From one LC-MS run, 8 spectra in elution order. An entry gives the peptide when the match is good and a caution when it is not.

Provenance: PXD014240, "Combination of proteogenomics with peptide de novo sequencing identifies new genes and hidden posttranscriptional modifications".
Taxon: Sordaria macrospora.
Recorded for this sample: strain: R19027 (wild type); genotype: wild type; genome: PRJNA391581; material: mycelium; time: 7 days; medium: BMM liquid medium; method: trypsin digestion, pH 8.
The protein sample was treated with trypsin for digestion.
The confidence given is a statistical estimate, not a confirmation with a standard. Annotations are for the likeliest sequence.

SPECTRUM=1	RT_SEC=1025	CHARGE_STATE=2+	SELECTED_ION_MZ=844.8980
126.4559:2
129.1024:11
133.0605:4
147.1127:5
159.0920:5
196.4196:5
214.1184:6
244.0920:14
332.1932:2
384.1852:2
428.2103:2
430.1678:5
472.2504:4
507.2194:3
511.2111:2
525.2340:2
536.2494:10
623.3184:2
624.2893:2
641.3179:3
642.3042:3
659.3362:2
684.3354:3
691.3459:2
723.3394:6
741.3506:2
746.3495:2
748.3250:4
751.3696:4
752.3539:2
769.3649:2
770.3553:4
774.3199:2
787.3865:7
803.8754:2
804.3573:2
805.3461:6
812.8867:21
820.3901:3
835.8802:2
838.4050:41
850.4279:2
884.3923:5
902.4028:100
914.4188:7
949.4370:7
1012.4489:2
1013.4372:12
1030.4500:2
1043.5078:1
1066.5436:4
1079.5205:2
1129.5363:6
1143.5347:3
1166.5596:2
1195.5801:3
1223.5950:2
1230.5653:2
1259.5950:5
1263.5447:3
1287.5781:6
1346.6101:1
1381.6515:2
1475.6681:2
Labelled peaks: 129.1024 y1-18 | 147.1127 y1 | 214.1184 b2 | 332.1932 y3 | 384.1852 b4-18 | 472.2504 y5-64 | 507.2194 y10-17^2 | 536.2494 y5 | 641.3179 b7-18 | 642.3042 b7-17 | 659.3362 b7 | 741.3506 y8-64 | 748.3250 y7 | 769.3649 b8-18 | 770.3553 b8-17 | 787.3865 b8 | 805.3461 y8 | 835.8802 prec-18^2 | 838.4050 y9-64 | 884.3923 y9-18 | 902.4028 y9 | 1012.4489 y10-18 | 1013.4372 y10-17 | 1030.4500 y10 | 1143.5347 y11 | 1223.5950 y13-64 | 1230.5653 y12 | 1287.5781 y13 | 1475.6681 y15
Rank 1: VNSTGSLQPGPDGM[+15.9949]GQK, 0.99
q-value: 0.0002

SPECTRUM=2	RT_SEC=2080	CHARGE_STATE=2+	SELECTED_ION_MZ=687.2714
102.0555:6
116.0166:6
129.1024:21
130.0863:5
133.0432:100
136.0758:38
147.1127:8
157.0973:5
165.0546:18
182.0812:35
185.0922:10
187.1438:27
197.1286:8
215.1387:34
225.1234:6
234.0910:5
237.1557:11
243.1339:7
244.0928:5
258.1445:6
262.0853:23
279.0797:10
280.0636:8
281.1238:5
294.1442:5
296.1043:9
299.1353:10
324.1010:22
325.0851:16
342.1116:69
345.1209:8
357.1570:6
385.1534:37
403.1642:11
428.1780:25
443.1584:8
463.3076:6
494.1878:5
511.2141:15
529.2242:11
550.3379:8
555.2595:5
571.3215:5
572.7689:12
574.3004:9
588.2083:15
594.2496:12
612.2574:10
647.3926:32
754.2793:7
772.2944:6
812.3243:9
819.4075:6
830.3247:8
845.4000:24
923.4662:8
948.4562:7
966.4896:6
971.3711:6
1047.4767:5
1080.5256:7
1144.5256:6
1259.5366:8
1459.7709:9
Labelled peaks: 102.0555 a1 | 133.0432 immonium C(cam) | 136.0758 immonium Y | 182.0812 y1 | 215.1387 a2 | 225.1234 b2-18 | 243.1339 b2 | 281.1238 internal PSN-18 | 299.1353 internal PSN | 324.1010 y2-18 | 342.1116 y2 | 345.1209 internal C[+57.0215]PS | 385.1534 b3-18 | 403.1642 b3 | 428.1780 internal PSNE | 443.1584 y3 | 529.2242 internal PSNET | 812.3243 b7-18 | 971.3711 y8
Rank 1: EIC[+57.0215]PSNETTC[+57.0215]Y, 0.99
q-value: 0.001
From protein: Uncharacterized protein (SMACR_05495, A0A8S8ZTU5)
Protein positions: 107-117

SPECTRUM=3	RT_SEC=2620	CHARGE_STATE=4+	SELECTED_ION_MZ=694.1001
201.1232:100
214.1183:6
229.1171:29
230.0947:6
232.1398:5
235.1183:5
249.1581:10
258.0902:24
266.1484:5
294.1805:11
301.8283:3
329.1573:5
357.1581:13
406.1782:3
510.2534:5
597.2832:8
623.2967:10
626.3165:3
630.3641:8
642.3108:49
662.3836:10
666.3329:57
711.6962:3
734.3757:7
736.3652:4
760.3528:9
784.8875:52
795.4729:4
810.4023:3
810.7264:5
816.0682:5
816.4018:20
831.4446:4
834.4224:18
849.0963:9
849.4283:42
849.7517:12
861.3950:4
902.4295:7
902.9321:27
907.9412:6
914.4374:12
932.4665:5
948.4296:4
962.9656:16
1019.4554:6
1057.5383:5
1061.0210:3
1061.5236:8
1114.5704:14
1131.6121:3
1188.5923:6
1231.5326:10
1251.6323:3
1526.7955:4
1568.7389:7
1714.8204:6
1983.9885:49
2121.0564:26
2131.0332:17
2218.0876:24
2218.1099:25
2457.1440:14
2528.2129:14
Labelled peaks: 201.1232 a2 | 229.1171 b2 | 294.1805 y2 | 406.1782 internal NPHG | 510.2534 y4 | 597.2832 y5 | 760.3528 y6 | 816.0682 y22^3 | 849.0963 y23^3 | 861.3950 y7 | 948.4296 y8 | 1019.4554 y9 | 1061.0210 y19^2 | 1231.5326 y11 | 1714.8204 y15 | 1983.9885 y18 | 2121.0564 y19 | 2218.1099 y20 | 2528.2129 y23-17
Rank 1: DLVNNPHGLVGK[+42.0470]QQPDASTYSSEFK, 0.80

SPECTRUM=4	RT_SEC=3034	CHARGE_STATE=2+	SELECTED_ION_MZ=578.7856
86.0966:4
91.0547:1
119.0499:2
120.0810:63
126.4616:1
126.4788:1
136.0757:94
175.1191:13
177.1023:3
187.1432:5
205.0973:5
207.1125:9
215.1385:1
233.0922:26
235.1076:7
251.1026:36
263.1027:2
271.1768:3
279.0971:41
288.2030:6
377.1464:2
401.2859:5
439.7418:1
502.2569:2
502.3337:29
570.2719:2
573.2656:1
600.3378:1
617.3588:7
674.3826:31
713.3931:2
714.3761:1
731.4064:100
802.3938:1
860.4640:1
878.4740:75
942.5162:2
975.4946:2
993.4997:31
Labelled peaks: 86.0966 immonium L/I | 120.0810 immonium F | 136.0757 immonium Y | 175.1191 y1 | 177.1023 internal FG-28 | 187.1432 internal TI-28 | 205.0973 internal FG | 215.1385 internal TI | 235.1076 internal DF-28 | 251.1026 a2 | 263.1027 internal DF | 271.1768 y2-17 | 279.0971 b2 | 288.2030 y2 | 377.1464 internal DFGG | 401.2859 y3 | 439.7418 y8^2 | 502.3337 y4 | 570.2719 prec-17^2 | 600.3378 y5-17 | 617.3588 y5 | 674.3826 y6 | 713.3931 y7-18 | 714.3761 y7-17 | 731.4064 y7 | 860.4640 y8-18 | 878.4740 y8 | 975.4946 y9-18 | 993.4997 y9
Rank 1: YDFGGDTIIR, 0.99
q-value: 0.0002
From protein: L-type lectin-like domain-containing protein (SMACR_07079, A0A8S8ZP51)
Protein positions: 54-63

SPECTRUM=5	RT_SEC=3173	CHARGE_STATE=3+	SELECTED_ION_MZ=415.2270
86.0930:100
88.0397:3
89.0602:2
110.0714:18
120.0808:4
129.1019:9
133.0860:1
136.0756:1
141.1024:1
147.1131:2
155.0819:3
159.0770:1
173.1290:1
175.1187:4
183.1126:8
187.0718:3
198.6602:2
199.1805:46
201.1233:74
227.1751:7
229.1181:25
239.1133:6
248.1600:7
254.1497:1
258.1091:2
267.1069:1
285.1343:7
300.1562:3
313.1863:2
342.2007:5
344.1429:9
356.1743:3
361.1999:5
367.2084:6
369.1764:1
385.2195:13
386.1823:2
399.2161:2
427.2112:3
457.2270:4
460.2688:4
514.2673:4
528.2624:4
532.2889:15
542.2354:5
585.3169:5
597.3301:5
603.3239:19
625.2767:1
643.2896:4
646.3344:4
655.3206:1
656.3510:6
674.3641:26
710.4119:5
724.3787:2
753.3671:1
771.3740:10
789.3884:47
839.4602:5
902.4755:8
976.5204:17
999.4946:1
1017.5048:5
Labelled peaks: 88.0397 immonium D | 110.0714 immonium H | 120.0808 immonium F | 129.1019 y1-18 | 147.1131 y1 | 159.0770 internal DA-28 | 187.0718 internal DA | 199.1805 a2 | 201.1233 internal LD-28 | 227.1751 b2 | 229.1181 internal LD | 239.1133 internal HT | 248.1600 y2 | 258.1091 internal DAA | 285.1343 internal FH | 300.1562 internal LDA | 342.2007 b3 | 344.1429 internal DLD | 356.1743 internal AFH | 367.2084 y3-18 | 385.2195 y3 | 386.1823 internal FHT | 427.2112 internal AAFH | 457.2270 internal LDLD | 532.2889 y4 | 585.3169 y5-18 | 603.3239 y5 | 656.3510 y6-18 | 674.3641 y6 | 771.3740 y7-18 | 789.3884 y7 | 902.4755 y8 | 999.4946 y9-18 | 1017.5048 y9
Rank 1: LLDLDAAFHTK, 0.99
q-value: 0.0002
From protein: Protein kinase domain-containing protein (SMACR_02970, A0A8S9A330)
Protein positions: 105-115

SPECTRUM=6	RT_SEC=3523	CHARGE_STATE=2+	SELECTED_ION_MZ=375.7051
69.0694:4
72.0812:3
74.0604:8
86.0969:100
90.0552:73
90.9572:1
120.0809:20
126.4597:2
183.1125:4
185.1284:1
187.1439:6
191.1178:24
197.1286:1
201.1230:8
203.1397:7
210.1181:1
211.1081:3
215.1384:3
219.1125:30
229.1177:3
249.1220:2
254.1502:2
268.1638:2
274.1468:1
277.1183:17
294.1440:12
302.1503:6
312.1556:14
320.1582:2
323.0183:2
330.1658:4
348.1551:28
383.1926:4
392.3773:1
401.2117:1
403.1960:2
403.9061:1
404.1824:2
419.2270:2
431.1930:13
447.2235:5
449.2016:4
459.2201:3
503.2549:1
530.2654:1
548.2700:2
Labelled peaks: 72.0812 immonium V | 74.0604 immonium T | 86.0969 immonium L/I | 90.0552 y1 | 120.0809 immonium F | 183.1125 internal VT-18 | 185.1284 y2-18 | 187.1439 internal TI-28 | 191.1178 a2 | 197.1286 internal TI-18 | 201.1230 internal VT | 203.1397 y2 | 211.1081 internal EV-18 | 215.1384 internal TI | 219.1125 b2 | 229.1177 internal EV | 249.1220 internal FE-28 | 277.1183 internal FE | 312.1556 internal EVT-18 | 320.1582 a3 | 330.1658 internal EVT | 348.1551 b3 | 419.2270 a4 | 447.2235 b4 | 530.2654 b5-18 | 548.2700 b5
Rank 1: AFEVTIA, 0.95
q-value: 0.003
From protein: DJ-1/PfpI domain-containing protein (SMACR_00892, A0A8S8ZPG9)
Protein positions: 49-55

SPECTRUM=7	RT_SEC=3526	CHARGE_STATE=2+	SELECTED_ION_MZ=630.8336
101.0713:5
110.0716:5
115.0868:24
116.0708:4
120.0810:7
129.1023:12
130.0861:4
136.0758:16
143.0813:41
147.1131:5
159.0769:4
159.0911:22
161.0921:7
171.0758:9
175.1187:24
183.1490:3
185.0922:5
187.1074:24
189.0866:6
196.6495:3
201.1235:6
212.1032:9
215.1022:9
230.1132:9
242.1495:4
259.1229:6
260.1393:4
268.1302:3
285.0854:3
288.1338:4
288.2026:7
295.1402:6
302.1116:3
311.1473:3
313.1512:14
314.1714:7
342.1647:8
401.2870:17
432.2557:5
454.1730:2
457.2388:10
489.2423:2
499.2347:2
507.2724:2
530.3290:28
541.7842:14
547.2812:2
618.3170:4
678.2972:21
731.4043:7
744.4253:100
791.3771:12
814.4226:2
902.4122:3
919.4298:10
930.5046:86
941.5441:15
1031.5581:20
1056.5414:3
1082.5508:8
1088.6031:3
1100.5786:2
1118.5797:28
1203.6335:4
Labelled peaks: 115.0868 a2 | 143.0813 b2 | 159.0769 internal AS | 159.0911 immonium W | 161.0921 internal ST-28 | 171.0758 internal ST-18 | 175.1187 y1 | 187.1074 internal DV-28 | 189.0866 internal ST | 212.1032 b3-18 | 215.1022 internal DV | 230.1132 b3 | 260.1393 internal TW-28 | 288.1338 internal TW | 288.2026 y2 | 302.1116 internal WD | 313.1512 b4-18 | 401.2870 y3 | 457.2388 y7-17^2 | 499.2347 b5-18 | 507.2724 y8-18^2 | 530.3290 y4 | 744.4253 y6 | 930.5046 y7 | 1031.5581 y8 | 1100.5786 y9-18 | 1118.5797 y9
Rank 1: AASTWDVELIR, 0.99
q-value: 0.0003
From protein: Beta-glucosidase cel3A (SMACR_05638, A0A8S8ZIP8)
Protein positions: 106-116

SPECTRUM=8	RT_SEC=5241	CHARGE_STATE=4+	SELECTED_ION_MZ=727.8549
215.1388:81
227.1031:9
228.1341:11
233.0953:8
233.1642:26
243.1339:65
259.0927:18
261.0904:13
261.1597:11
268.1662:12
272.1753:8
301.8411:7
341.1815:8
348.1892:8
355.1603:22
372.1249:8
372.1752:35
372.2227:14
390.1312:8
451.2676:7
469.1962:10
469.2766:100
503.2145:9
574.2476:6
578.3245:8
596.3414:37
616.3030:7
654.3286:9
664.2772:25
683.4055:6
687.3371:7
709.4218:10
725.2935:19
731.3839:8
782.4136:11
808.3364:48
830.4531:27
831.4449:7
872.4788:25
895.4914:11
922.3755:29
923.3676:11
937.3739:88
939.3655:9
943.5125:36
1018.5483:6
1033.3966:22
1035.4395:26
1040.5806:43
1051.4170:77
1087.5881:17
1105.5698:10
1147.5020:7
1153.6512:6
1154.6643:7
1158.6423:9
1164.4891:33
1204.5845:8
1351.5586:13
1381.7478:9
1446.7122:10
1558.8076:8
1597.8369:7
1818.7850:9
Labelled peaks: 215.1388 a2 | 243.1339 b2 | 348.1892 internal LAY | 355.1603 internal PEQ | 372.1249 internal EEM-18 | 372.1752 b3 | 390.1312 internal EEM | 469.1962 y6^2 | 503.2145 b4 | 574.2476 y8-17^2 | 616.3030 b5 | 687.3371 b6 | 725.2935 y4 | 937.3739 y6 | 1033.3966 y7-18 | 1051.4170 y7 | 1164.4891 y8 | 1558.8076 b13
Rank 1: IEEMLAYLKPEQLWINPDC[+305.0682]GLK, 0.40